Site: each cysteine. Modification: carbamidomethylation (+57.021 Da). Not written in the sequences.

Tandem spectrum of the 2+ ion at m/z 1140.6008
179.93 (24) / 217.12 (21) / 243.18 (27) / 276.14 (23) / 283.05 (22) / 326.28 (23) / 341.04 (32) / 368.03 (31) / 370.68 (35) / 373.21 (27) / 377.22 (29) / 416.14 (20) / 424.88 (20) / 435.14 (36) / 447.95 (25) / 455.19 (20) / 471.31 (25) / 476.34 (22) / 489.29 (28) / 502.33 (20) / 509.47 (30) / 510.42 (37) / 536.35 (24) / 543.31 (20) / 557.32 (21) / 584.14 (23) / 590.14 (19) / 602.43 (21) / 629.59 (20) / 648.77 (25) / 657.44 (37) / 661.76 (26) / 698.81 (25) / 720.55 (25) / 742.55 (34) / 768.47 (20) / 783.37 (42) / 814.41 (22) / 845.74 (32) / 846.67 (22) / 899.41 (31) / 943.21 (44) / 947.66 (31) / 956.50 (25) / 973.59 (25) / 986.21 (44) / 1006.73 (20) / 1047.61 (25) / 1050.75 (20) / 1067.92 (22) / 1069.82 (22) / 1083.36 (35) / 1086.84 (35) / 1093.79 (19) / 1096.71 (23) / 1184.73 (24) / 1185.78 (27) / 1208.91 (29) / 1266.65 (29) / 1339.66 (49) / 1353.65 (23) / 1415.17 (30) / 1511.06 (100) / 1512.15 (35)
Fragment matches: 845.74 = y8 | 973.59 = y9 | 1086.84 = y10 | 1185.78 = y11 | 1511.06 = y14 | 471.31 = b5 | 1069.82 = y10-17 | 742.55 = a8 | 846.67 = y8 iso1 | 1512.15 = y14 iso1
Proposed sequence: GNGELANNPIDVLQSGNSVILR
Reliability: probable
PTMs: none; Formula: C96H162N30O34; Precursor mass error: +0.0 ppm; Cleavages seen: 6 of 21; Source protein: Uncharacterized protein DR_0888 (DR_0888, Q9RVY3); Organism: Deinococcus radiodurans; Neutral mass: 2279.187 Da; Stretches of unproven order: G1-L5, A6-N8, P9-D11, S15-R22

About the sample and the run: Protease for the digest: trypsin. Which fragmentation method? HCD. Expect fragment mass errors of up to 0.5 m/z.